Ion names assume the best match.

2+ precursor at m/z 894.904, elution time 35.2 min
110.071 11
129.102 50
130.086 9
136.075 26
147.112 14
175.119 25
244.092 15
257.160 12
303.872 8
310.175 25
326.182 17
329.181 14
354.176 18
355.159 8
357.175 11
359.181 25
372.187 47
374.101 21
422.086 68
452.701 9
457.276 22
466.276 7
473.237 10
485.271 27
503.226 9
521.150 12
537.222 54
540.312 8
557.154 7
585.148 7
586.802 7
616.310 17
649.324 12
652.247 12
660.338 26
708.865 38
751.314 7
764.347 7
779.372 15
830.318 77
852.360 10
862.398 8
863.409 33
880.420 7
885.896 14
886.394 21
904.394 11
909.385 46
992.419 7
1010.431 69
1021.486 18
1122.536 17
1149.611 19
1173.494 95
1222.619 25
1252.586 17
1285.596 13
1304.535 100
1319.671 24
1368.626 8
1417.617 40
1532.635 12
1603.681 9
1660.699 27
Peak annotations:
136.075	imm. Y
175.119	y1
244.092	internal GAD
257.160	b3
354.176	b4-H2O
355.159	b4-NH3
357.175	internal GADI
359.181	y2-H2O
372.187	b4
457.276	a5
485.271	b5
537.222	y3
616.310	b6
652.247	y4
751.314	y5
779.372	b7
852.360	y6
880.420	b8
885.896	parent-H2O++
886.394	parent-NH3++
909.385	y7
992.419	y8-H2O
1010.431	y8
1173.494	y9
1252.586	b12
1304.535	y10
1417.617	y11
1532.635	y12
1603.681	y13
1660.699	y14
Candidate: KGADIMYTGTVDC(cam)W(ox)R (90%)
Mods: carbamidomethylation on C13 and oxidation on W14; Intensity explained: 56%; Bonds covered: 13 of 14; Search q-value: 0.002; Precursor neutral mass: 1787.793 Da; Stretches of unproven order: C13-W14

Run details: Material from Homo sapiens was analysed. Conditions of this sample: material: right atrium biopsy; clinical group: mitral valve regurgitation; fraction: 11. Digestion enzyme: trypsin. Measured on Q Exactive (HCD).